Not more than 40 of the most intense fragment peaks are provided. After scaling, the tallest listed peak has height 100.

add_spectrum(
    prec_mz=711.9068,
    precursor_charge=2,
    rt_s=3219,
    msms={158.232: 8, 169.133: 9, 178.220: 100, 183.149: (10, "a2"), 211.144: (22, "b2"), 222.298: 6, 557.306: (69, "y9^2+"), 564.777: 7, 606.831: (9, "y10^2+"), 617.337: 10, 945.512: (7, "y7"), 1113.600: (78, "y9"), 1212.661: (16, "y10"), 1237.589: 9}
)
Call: LPVPAVK[GG]DTVNR
Confidence: 90%
Formula: C62H107N19O19; Precursor error: -0.0 ppm; Intensity explained: 59%; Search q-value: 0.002; From protein: Carnitine O-palmitoyltransferase 1, liver isoform (CPT1A, P50416); Taxon: Homo sapiens

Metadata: The sample was sourced from Homo sapiens. Experimental condition: strain: HEK293T; material: cells; genotype: mysterin RZ finger mutant (H4509A) overexpression; extract: K-ε-GG ubiquitin remnant peptide enrichment. Proteins were proteolysed with trypsin. Instrument used: Orbitrap Fusion Lumos. Fragmentation used: HCD.